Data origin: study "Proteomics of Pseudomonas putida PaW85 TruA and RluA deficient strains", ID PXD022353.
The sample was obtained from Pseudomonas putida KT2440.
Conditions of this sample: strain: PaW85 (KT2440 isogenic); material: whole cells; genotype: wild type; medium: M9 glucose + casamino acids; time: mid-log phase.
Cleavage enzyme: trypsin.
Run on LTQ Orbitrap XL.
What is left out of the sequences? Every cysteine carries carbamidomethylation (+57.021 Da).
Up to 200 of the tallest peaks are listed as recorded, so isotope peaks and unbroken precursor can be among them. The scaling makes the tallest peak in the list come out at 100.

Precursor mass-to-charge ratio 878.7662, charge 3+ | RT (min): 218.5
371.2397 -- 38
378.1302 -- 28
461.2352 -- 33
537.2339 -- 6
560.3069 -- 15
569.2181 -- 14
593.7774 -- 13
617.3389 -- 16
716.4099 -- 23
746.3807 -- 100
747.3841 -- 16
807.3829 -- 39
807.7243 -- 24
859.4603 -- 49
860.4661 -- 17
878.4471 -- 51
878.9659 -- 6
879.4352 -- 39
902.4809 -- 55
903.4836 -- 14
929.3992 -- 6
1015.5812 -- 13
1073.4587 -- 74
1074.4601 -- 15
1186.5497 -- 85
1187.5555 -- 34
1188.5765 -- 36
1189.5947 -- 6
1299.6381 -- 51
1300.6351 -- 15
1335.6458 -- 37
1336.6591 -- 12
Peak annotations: 746.3807 y6, 1186.5497 b10, 1073.4587 b9, 1299.6381 b11, 859.4603 y7, 371.2397 b3, 1335.6458 y11, 1188.5765 y10, 1187.5555 b10 isotope, 461.2352 y4, 378.1302 internal FDD, 860.4661 y7 isotope, 747.3841 y6 isotope, 560.3069 y5, 1300.6351 b11 isotope, 1074.4601 b9 isotope, 593.7774 b10++, 1336.6591 y11 isotope, 537.2339 b9++
Assignment: RLTPSNCDELLFDDVIWVDQAK (0.90)
Cleavages seen: 9 of 21
Protein: Arginine deiminase (arcA, Q88P52)
Position in protein: 31-52
Observed mass: 2633.277 Da